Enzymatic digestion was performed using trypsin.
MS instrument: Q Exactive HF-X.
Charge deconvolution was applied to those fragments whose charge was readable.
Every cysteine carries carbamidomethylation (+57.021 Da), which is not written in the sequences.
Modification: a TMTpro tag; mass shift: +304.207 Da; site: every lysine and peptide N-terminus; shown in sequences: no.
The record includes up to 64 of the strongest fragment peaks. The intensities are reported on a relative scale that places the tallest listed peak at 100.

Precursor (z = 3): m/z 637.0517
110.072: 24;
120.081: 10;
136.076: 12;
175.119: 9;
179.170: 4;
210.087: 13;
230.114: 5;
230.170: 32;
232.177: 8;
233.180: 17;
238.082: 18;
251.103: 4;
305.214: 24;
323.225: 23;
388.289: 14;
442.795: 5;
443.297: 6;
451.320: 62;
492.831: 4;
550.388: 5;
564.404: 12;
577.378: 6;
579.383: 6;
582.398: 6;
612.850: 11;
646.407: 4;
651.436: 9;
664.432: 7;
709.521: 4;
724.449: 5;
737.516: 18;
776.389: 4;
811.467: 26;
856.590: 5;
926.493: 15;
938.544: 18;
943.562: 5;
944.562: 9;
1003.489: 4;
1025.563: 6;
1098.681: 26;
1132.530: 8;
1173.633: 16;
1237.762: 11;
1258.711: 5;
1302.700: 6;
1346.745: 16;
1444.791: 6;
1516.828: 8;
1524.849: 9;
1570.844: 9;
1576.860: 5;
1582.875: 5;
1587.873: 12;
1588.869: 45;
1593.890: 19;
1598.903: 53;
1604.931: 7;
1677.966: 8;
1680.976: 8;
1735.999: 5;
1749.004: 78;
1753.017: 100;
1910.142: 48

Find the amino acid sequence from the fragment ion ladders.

The precursor's neutral mass is 1908.133 Da, given m/z 637.0517 and charge 3+.

Beginning at water plus a proton (19.018), read the y ions from the C-terminus:
y1 451.320: +432.302 = K(+304.21)
y2 564.404: +113.084 = L/I
y3 651.436: +87.032 = S
y4 811.467: +160.031 = C(+57.02)
y5 926.493: +115.026 = D
y6 1025.563: +99.070 = V
Last y ion to whole peptide (MH+): 883.58 = maybe F + K(+304.21), after taking off the terminal +304.21; order not shown

b fragments, read from the N-terminus, starting with one proton (1.007):
b1 737.516: +736.509 = K(+304.21) with the terminal +304.21
b ion 1098.681: +361.165 = an open gap
b ion 1258.711: +160.030 = C(+57.02)
What remains between the final b ion and the whole peptide (MH+, less water)? 632.42 = an open gap

Across the two ladders, b 737.516 to the complement of y 1025.563: 147.07 = F

Peptide matched to the spectrum: KFVDCSLK, computed mass 1908.132 Da. These steps cannot tell L from I.

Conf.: 99%
Assignments:
120.081  imm(F)
305.214  cleaved tag
442.795  b2²⁺
451.320  y1
564.404  y2
651.436  y3
709.521  a1
737.516  b1
811.467  y4
856.590  a2
926.493  y5
1025.563  y6
1098.681  b4
1258.711  b5